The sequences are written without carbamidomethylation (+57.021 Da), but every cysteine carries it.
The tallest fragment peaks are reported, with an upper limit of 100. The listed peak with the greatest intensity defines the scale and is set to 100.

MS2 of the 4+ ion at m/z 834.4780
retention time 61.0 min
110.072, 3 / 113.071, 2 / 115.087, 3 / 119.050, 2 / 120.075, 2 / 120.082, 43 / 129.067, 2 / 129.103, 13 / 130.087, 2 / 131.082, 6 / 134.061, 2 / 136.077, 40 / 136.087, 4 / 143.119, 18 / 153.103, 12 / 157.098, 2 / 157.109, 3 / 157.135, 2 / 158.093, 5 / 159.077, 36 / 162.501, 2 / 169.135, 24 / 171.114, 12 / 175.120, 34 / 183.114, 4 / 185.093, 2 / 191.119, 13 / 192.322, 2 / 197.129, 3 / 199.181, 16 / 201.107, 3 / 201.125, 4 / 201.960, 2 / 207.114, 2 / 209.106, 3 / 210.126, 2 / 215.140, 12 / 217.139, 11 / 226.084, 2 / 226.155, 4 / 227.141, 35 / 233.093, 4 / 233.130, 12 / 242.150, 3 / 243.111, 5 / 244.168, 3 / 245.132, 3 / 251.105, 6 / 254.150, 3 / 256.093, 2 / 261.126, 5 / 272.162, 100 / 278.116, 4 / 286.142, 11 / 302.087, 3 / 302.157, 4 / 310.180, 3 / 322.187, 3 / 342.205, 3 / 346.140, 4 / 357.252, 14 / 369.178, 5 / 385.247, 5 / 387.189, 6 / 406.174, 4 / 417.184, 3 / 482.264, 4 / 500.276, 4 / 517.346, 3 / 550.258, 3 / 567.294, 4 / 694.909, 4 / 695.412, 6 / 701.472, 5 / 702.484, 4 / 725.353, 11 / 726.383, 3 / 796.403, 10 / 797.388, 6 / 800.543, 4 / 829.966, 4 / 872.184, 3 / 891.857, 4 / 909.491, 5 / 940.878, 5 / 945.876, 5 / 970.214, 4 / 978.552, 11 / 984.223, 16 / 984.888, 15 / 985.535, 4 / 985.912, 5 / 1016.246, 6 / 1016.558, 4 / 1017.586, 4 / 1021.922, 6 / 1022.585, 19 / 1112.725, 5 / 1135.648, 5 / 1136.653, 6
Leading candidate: TGLIDYNQLALTARLFRPRLIIAGTSAYAR (fairly high, 90%)
Modified residues: none | Theoretical neutral mass: 3333.8674 Da | Precursor mass error: +4.7 ppm | Organism: Homo sapiens | Observed mass: 3333.883 Da | Order taken from the database: T1-G2, Y6-R17, G24-T25, S26-A29
Assigned peaks: y1 at 175.120, y5 at 567.294, y7 at 725.353, y8 at 796.403, y9 at 909.491, y11 at 1135.648, y13 2+ at 694.909, y25 3+ at 945.876, y26 3+ at 984.223, y27 3+ at 1021.922, b2 at 159.077, b3 at 272.162, b4 at 385.247, b5 at 500.276, b18 2+ at 1022.585, y1-H2O at 157.109, y1-NH3 at 158.093, y5-NH3 at 550.258, b3-H2O at 254.150, b5-H2O at 482.264, a2 at 131.082, a3 at 244.168, a4 at 357.252, p-H2O 4+ at 829.966, AG internal at 129.067, GL-CO internal at 143.119, GL internal at 171.114, LT-H2O internal at 197.129, LT internal at 215.140, QL internal at 242.150, NQ internal at 243.111, YN internal at 278.116, LID internal at 342.205, YNQ internal at 406.174, imm. F at 120.082, imm. Y at 136.077, y13 2+ isotope at 695.412, y11 isotope at 1136.653

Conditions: Sample from Homo sapiens. The peptides result from digestion with trypsin. Fragmentation was carried out by HCD.